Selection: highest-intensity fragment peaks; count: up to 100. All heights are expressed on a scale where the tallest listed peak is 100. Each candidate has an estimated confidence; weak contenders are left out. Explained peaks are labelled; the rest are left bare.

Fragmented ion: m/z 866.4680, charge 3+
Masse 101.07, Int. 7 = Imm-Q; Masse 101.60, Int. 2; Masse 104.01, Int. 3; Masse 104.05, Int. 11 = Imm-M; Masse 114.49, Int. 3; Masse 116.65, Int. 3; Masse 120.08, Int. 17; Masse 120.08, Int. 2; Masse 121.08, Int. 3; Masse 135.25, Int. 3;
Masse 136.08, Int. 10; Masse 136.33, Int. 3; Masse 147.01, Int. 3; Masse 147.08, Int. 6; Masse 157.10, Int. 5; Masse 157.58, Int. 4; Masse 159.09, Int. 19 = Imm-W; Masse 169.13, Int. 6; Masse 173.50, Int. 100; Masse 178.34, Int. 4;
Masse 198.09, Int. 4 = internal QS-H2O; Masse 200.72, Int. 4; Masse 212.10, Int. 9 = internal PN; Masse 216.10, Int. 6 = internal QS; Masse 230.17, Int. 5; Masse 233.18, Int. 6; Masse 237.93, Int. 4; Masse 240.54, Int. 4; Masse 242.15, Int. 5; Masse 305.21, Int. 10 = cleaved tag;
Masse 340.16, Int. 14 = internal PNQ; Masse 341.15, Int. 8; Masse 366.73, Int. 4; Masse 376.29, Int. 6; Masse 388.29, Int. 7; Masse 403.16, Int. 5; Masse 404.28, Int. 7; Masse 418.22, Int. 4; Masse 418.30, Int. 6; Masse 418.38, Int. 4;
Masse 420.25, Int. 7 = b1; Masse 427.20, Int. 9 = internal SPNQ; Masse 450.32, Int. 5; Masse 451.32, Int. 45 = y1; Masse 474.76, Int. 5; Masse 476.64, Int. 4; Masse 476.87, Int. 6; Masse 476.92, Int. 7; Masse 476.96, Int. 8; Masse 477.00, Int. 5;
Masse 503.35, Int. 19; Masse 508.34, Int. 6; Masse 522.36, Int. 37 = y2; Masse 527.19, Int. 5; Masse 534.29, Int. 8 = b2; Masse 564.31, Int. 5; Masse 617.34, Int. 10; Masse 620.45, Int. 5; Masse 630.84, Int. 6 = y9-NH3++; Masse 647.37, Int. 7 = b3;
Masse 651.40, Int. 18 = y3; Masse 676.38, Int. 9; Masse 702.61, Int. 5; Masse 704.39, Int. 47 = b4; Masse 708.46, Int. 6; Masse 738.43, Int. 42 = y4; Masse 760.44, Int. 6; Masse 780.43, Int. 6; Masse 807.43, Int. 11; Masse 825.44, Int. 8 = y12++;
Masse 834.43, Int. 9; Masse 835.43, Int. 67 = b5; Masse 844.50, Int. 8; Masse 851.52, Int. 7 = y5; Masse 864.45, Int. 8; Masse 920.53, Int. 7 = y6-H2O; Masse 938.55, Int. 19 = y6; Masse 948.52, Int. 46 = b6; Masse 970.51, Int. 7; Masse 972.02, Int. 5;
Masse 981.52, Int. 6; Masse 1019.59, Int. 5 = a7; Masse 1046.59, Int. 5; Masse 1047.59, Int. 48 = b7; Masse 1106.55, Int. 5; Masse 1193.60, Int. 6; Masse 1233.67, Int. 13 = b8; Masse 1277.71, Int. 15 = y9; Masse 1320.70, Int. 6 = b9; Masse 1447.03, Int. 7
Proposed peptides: {"(tmtpro)-DNLGMLVWSPNQSLSEAK(tmtpro)": "near certain, 99%"}
PTMs: a TMTpro tag on the N-terminus and a TMTpro tag on K18; Explained intensity: 55%; Cleavages seen: 15 of 17; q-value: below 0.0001; Species: Mus musculus

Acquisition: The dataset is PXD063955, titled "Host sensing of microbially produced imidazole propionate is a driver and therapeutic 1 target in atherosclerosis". Origin (species): Mus musculus. Proteolytic enzyme: trypsin. These are HCD spectra acquired on Orbitrap Fusion.